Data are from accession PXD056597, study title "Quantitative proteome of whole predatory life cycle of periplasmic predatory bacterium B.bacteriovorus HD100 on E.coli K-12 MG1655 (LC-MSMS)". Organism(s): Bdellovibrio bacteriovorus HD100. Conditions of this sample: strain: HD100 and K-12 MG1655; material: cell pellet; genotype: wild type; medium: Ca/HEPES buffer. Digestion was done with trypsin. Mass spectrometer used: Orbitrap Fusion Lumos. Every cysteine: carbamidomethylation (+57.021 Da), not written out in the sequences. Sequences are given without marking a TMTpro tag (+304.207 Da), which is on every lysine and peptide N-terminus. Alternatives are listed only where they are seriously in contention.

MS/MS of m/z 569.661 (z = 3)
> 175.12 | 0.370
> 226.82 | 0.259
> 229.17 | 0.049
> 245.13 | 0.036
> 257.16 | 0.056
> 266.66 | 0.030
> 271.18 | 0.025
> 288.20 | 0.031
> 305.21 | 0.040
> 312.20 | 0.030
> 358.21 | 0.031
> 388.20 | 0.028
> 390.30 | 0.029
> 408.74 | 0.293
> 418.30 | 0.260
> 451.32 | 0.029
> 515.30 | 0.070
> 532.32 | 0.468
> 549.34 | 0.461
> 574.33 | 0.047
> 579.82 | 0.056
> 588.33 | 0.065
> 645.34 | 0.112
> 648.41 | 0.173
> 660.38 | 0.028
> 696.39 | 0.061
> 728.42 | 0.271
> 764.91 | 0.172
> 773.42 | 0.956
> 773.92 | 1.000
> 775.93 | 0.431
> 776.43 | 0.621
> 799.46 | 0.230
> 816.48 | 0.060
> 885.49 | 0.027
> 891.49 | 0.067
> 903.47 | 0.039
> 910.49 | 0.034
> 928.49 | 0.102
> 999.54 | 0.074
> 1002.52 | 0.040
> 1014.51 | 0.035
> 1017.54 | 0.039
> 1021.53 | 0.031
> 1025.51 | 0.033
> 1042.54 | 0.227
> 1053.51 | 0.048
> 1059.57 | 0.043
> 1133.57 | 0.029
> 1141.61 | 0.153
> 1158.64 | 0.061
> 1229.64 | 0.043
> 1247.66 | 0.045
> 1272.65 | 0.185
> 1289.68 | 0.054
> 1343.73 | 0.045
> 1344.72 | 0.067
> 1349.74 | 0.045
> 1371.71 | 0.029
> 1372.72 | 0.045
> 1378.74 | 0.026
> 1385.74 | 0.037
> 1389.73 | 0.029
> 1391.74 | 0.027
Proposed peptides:
  LMVNEAGRPFLR (0.99)
Chemical formula: C70[13C]7H128N20[15N]2O19S; Theoretical neutral mass: 1705.9622 Da; Explained intensity: 47%; Cleavages seen: 7 of 11; Protein match: Coproporphyrinogen-III oxidase (hemN, Q6MHT5); Taxon: Bdellovibrio bacteriovorus; Observed mass: 1705.961 Da
Ion assignments:
| m/z | ion |
|---|---|
| 175.12 | y1+ |
| 245.13 | int(PF) |
| 266.66 | y4++ |
| 271.18 | y2-NH3+ |
| 288.20 | y2+ |
| 305.21 | cleaved tag |
| 358.21 | int(PFL) |
| 390.30 | a1+ |
| 408.74 | y7++ |
| 418.30 | b1+ |
| 515.30 | y4-NH3+ |
| 532.32 | y4+ |
| 549.34 | b2+ |
| 579.82 | y10++ |
| 588.33 | b8++ |
| 645.34 | y11++ |
| 648.41 | b3+ |
| 728.42 | y6-NH3+ |
| 799.46 | y7-NH3+ |
| 816.48 | y7+ |
| 891.49 | b5+ |
| 928.49 | y8-NH3+ |
| 1002.52 | b7-NH3+ |
| 1042.54 | y9-NH3+ |
| 1059.57 | y9+ |
| 1141.61 | y10-NH3+ |
| 1158.64 | y10+ |
| 1272.65 | y11-NH3+ |
| 1289.68 | y11+ |